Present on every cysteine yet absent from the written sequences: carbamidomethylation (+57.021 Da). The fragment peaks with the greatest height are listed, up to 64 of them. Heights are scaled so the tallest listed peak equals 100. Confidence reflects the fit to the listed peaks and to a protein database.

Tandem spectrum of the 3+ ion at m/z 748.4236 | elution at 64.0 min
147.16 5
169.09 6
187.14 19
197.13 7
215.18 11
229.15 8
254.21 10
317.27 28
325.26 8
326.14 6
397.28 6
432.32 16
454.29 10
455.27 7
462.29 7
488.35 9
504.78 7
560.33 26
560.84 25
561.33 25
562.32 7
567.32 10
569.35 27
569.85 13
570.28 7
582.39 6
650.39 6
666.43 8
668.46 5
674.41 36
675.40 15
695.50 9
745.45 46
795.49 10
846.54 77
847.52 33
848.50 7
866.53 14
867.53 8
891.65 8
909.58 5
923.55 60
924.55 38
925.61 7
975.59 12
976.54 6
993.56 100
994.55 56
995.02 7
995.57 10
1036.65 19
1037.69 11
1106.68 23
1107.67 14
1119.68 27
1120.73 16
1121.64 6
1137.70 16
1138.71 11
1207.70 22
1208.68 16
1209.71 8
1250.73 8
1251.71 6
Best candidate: LDIKPVEAGITLFTALEDGLK, confident
Modifications: none
Formula: C103H171N23O32
Precursor error: +1.3 ppm
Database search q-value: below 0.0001
Source protein: Large ribosomal subunit protein uL10 (rpl10, A9A578)
Protein positions: 179-199
Precursor neutral mass: 2242.249 Da
Residues whose order the peaks leave open: L1-D2, I3-P5, G19-L20
Assigned peaks:
993.56,y9
846.54,y8
923.55,b9
994.55,y9 M+1
745.45,y7
924.55,b9 M+1
674.41,y6
847.52,y8 M+1
317.27,y3
569.35,b11^2
1119.68,b11-H2O
560.33,b11-H2O^2
561.33,y5
1106.68,y10
1207.70,y11
1036.65,b10
1137.70,b11
432.32,y4
1120.73,b11-H2O M+1
1208.68,y11 M+1
675.40,y6 M+1
866.53,b8
1107.67,y10 M+1
975.59,y9-H2O
1037.69,b10 M+1
1138.71,b11 M+1
795.49,b7
567.32,b5
1250.73,b12
666.43,b6
229.15,b2
867.53,b8 M+1
562.32,y5 M+1
462.29,b9^2
1251.71,b12 M+1
147.16,y1

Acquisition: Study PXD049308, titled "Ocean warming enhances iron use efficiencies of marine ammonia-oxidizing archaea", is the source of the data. Organism(s): Nitrosopumilus maritimus SCM1. Experimental condition: strain: SCM1; material: whole cells; medium: trace metal clean medium with 1 mM ammonia. Digestion enzyme: trypsin. Spectrometer: Orbitrap Fusion. Fragment masses are of low resolution, good to about 0.5 m/z.